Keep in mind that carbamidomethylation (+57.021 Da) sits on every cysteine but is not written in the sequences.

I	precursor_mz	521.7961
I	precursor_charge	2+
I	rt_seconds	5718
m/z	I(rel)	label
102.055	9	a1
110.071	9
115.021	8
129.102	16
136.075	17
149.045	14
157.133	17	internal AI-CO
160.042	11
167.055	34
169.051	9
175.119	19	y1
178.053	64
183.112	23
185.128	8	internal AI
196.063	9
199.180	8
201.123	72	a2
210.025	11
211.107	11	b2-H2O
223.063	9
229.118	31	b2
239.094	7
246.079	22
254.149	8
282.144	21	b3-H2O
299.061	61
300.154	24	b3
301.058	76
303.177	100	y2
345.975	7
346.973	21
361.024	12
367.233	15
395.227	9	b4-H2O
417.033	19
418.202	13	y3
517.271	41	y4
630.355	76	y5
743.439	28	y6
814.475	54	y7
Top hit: EVAIIVDQR [almost certain]
Elemental formula: C45H79N13O15
Matched intensity: 52%
Backbone bonds with an ion: 7 of 8
From protein: D-glutamate cyclase, mitochondrial (DGLUCY, Q7Z3D6)
Protein positions: 370-378
Taxon: Homo sapiens
Neutral mass: 1041.578 Da
Stretches of unproven order: E1-V2

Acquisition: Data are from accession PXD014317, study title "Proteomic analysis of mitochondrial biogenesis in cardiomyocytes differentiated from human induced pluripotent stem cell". The study covers Homo sapiens and Mus musculus. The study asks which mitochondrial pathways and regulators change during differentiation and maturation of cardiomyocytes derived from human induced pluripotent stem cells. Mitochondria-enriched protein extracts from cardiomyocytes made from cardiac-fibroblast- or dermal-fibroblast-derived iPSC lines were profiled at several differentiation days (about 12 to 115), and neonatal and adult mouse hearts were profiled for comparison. Sample details: material: iPSC-derived cardiomyocytes; time: day 105 of differentiation; extract: mitochondria-enriched protein extract. The protease used was trypsin. The instrument used was Q Exactive.